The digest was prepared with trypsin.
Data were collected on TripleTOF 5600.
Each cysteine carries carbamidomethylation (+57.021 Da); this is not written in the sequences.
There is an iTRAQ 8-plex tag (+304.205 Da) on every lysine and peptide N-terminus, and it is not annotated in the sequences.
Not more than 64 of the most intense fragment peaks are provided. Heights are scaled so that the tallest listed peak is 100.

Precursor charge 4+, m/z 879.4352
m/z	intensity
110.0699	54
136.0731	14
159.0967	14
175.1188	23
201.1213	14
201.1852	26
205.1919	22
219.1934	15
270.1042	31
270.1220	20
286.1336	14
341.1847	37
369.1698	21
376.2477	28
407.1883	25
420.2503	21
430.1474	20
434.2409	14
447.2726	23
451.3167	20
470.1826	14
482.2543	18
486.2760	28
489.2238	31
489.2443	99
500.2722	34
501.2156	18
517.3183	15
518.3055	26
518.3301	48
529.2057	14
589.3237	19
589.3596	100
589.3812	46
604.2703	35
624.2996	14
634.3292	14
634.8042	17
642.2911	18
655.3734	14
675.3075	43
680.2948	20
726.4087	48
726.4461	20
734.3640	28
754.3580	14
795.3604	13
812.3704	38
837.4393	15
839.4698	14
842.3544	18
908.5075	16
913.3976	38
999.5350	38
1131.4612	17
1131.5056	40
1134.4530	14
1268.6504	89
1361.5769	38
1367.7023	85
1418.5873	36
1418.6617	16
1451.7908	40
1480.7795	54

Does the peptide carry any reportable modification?
No modification to report.

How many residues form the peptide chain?
Number of residues: 31.

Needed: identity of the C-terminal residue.
Arginine (R)

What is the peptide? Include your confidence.
AAAAHLCPGDVILAIDGFGTESMTHADAQDR
Certainty: very strong, 99%
Could also be: none close

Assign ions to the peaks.
175.1188 (y1) | 489.2443 (y4) | 604.2703 (y5) | 675.3075 (y6) | 812.3704 (y7) | 913.3976 (y8) | 1131.5056 (y10) | 1361.5769 (y12) | 1418.5873 (y13) | 376.2477 (b1) | 518.3301 (b3) | 589.3596 (b4) | 726.4087 (b5) | 420.2503 (b6(2+)) | 999.5350 (b7) | 500.2722 (b7(2+)) | 1268.6504 (b10) | 1367.7023 (b11) | 1480.7795 (b12) | 110.0699 (imm. H)

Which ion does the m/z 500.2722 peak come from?
m/z 500.2722, ion b7(2+), the first 7 residues (AAAAHLC), charge 2+.

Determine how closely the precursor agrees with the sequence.
The calculated value is m/z 879.4304, and the resulting error is +5.5 ppm.

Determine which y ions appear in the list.
y1, y4, y5, y6, y7, y8, y10, y12 and y13.

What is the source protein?
PDZ and LIM domain protein 3 (PDLIM3, A0ABI7X2V7), residues 38 to 68.